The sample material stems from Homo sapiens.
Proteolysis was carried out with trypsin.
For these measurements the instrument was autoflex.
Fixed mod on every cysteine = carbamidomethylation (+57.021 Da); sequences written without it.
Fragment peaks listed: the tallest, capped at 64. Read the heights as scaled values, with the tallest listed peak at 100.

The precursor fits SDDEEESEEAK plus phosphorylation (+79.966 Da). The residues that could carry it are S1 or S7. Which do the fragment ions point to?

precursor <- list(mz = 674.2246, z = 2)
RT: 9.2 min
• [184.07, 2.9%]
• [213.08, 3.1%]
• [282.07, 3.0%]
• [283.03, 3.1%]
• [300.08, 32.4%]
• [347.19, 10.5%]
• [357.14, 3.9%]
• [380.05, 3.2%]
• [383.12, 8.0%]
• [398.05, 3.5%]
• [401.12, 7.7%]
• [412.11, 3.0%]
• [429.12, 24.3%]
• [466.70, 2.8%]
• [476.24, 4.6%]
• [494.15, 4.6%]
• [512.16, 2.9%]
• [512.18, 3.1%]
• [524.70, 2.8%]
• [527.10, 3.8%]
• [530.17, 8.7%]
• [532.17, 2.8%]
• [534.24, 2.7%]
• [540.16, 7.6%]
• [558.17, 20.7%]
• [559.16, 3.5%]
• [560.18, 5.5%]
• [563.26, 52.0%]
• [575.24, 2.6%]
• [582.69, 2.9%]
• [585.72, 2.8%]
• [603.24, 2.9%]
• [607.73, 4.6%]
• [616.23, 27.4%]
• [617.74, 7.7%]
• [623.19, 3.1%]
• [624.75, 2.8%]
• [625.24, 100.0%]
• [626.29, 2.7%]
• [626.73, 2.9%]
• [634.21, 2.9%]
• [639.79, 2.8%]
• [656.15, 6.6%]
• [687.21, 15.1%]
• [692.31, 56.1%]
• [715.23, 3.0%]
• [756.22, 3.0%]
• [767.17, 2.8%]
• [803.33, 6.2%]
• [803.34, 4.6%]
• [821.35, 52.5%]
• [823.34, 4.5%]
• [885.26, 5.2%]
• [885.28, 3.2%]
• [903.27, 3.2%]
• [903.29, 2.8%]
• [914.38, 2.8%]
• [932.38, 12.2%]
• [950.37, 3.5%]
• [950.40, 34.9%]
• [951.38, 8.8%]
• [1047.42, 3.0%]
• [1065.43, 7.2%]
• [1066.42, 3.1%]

The site that agrees with y5 at 563.26, y6 at 692.31 and y7 at 821.35 is S1 and not S7. It sits on S1: S[+79.9663]DDEEESEEAK.

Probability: 99%
What each peak is: 347.19 y3 | 476.24 y4 | 563.26 y5 | 692.31 y6 | 821.35 y7 | 950.40 y8 | 1065.43 y9 | 283.03 b2 | 398.05 b3 | 527.10 b4 | 656.15 b5 | 803.34 y7-18 | 932.38 y8-18 | 466.70 y8-18^2 | 1047.42 y9-18 | 524.70 y9-17^2 | 300.08 b3-98 | 380.05 b3-18 | 429.12 b4-98 | 558.17 b5-98 | 687.21 b6-98 | 767.17 b6-18 | 903.29 b8-98 | 625.24 parent-98^2